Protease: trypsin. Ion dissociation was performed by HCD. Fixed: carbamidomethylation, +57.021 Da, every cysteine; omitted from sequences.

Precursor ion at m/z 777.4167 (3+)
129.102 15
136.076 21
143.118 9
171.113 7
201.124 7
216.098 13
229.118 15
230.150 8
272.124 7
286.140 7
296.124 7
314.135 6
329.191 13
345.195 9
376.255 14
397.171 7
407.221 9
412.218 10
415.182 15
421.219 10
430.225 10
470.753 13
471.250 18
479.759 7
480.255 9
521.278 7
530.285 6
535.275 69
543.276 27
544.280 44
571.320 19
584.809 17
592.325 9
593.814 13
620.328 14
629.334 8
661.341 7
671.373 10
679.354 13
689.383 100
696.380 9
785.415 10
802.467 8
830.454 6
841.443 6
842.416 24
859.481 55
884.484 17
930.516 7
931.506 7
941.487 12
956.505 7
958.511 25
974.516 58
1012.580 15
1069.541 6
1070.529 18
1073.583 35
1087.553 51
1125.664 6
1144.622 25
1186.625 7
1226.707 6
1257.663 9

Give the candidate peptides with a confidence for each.
QPRINSYVEVAVDGLPSETKK, probability 99%

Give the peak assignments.
129.10 y1-18, 136.08 imm Y, 143.12 internal VA-28, 171.11 internal VA, 201.12 internal VE-28, 229.12 internal VE, 230.15 internal TK, 272.12 internal VDG, 286.14 internal AVD, 296.12 internal PSE-18, 314.14 internal PSE, 345.20 y6^2+, 376.26 y3, 415.18 internal PSET, 421.22 b7-18^2+, 430.23 b7^2+, 470.75 b8-18^2+, 471.25 b8-17^2+, 479.76 b8^2+, 535.28 b9-18^2+, 543.28 internal PSETK, 544.28 b9^2+, 584.81 b10-18^2+, 592.33 y5, 593.81 b10^2+, 620.33 b11-18^2+, 629.33 b11^2+, 671.37 y6-18, 679.35 b6-17, 689.38 y6, 696.38 b6, 802.47 y7, 842.42 b7-17, 859.48 y8, 930.52 a8, 941.49 b8-17, 956.51 y9-18, 958.51 b8, 974.52 y9, 1069.54 b9-18, 1070.53 b9-17, 1073.58 y10, 1087.55 b9, 1144.62 y11, 1186.63 b10, 1257.66 b11

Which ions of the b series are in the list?
b6, b7, b8, b9, b10 and b11.

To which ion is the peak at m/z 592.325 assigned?
The signal at m/z 592.325 is annotated y5: the last 5 residues (SETKK), charge 1+.